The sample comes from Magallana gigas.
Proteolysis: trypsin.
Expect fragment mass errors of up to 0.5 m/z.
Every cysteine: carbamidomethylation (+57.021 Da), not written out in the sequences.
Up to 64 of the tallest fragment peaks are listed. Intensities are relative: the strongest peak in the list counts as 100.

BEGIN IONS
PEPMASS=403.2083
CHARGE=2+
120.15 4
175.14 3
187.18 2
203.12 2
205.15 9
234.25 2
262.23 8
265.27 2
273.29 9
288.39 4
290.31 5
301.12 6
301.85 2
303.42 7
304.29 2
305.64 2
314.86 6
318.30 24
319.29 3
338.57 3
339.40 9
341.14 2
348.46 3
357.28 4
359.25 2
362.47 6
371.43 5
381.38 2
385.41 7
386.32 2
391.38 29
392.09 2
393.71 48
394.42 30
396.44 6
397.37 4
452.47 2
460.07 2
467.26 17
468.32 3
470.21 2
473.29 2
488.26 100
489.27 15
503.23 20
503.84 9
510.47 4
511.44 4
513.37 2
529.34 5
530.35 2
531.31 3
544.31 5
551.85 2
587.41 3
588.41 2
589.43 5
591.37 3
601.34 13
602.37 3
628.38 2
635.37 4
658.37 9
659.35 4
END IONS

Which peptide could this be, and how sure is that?
FGIPEDK
Probability correct: 99%

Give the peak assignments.
  262.23 y2
  391.38 y3
  488.26 y4
  601.34 y5
  658.37 y6
  205.15 b2
  318.30 b3
  544.31 b5
  659.35 b6
  187.18 b2-H2O
  290.31 a3
  393.71 p-H2O²⁺
  489.27 y4 M+1
  602.37 y5 M+1